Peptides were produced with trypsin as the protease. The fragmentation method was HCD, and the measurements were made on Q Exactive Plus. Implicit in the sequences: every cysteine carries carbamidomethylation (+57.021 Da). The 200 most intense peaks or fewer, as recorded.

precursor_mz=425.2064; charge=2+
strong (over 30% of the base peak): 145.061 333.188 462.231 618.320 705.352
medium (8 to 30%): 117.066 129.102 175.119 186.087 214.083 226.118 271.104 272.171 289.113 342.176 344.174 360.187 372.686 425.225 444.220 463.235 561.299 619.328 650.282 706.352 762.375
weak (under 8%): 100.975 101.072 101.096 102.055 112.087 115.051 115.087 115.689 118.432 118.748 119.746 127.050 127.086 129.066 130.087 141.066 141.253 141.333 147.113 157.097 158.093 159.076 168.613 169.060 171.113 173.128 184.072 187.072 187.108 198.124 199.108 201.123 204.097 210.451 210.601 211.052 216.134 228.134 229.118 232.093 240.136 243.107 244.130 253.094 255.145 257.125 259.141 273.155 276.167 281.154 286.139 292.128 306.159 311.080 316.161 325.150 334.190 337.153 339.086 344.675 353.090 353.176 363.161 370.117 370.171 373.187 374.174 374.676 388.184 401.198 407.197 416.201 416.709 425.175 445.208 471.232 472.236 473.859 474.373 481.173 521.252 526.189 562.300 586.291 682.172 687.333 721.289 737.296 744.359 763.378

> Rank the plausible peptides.
  SGSGVEGTR (secure, 99%)

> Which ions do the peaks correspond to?
102.06 -> imm(E) | 112.09 -> imm(R-17) | 117.07 -> a2 | 127.05 -> b2-18 | 129.10 -> internal-GV-28 | 141.07 -> internal-GT-18 | 145.06 -> b2 | 157.10 -> internal-GV | 158.09 -> y1-17 | 159.08 -> internal-GT | 169.06 -> internal-EG-18 | 175.12 -> y1 | 187.07 -> internal-EG | 201.12 -> internal-VE-28 | 204.10 -> a3 | 214.08 -> b3-18 | 226.12 -> internal-SGV-18 | 229.12 -> internal-VE | 232.09 -> b3 | 244.13 -> internal-SGV | 259.14 -> y2-17 | 271.10 -> b4-18 | 276.17 -> y2 | 281.15 -> y5^2+ | 286.14 -> internal-GVE | 289.11 -> b4 | 316.16 -> y3-17 | 333.19 -> y3 | 334.19 -> y3 M+1 | 344.17 -> y7-18^2+ | 344.68 -> y7-18^2+ M+1 | 353.18 -> y7^2+ | 360.19 -> a5 | 370.17 -> b5-18 | 372.69 -> y8-18^2+ | 373.19 -> y8-18^2+ M+1 | 388.18 -> b5 | 416.20 -> p-18^2+ | 444.22 -> y4-18 | 445.21 -> y4-17 | 462.23 -> y4 | 463.24 -> y4 M+1 | 561.30 -> y5 | 562.30 -> y5 M+1 | 618.32 -> y6 | 619.33 -> y6 M+1 | 705.35 -> y7 | 706.35 -> y7 M+1 | 744.36 -> y8-18 | 762.38 -> y8 | 763.38 -> y8 M+1

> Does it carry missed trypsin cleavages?
None present.

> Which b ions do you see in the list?
b2, b3, b4 and b5.